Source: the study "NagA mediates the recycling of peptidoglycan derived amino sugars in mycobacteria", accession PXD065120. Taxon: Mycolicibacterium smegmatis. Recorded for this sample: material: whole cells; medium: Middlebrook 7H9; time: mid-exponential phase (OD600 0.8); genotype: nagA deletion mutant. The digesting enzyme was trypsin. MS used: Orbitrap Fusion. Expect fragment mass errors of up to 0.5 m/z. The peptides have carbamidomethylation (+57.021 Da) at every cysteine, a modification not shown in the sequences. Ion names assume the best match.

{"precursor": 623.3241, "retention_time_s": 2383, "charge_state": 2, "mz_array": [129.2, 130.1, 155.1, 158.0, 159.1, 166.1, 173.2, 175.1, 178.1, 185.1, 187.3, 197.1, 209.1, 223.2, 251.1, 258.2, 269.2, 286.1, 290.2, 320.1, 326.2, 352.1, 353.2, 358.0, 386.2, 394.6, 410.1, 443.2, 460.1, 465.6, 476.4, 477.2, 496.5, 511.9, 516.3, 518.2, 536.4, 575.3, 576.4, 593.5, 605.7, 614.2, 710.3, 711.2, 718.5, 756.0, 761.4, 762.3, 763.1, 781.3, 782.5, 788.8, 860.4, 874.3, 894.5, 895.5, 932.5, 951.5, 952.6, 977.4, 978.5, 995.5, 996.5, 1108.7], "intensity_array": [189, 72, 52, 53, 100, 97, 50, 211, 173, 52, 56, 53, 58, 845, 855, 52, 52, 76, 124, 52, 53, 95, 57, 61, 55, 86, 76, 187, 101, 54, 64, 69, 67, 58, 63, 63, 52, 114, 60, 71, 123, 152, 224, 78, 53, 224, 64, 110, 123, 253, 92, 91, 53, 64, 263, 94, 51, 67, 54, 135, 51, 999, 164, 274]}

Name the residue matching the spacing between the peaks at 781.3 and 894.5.
gap=113.2; residue=leucine or isoleucine (L/I); residue mass=113.1

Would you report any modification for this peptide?
None.

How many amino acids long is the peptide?
It has 11 residues.

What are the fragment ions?
995.5 (y9), 251.1 (b2), 223.2 (a2), 1108.7 (y10), 894.5 (y8), 781.3 (y7), 710.3 (y6), 175.1 (y1), 443.2 (y4-NH3), 996.5 (y9 13C), 614.2 (precursor-H2O(2+)), 977.4 (y9-H2O), 460.1 (y4), 352.1 (b3), 895.5 (y8 13C), 711.2 (y6 13C), 518.2 (b5-H2O), 158.0 (y1-NH3), 536.4 (b5)

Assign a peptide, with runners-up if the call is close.
HLTLASYPGMR
Assignment confidence: 99%

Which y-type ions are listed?
y1, y4, y6, y7, y8, y9 and y10.

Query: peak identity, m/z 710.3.
At m/z 710.3 the ion is y6, which denotes the last 6 residues (SYPGMR), charge 1+.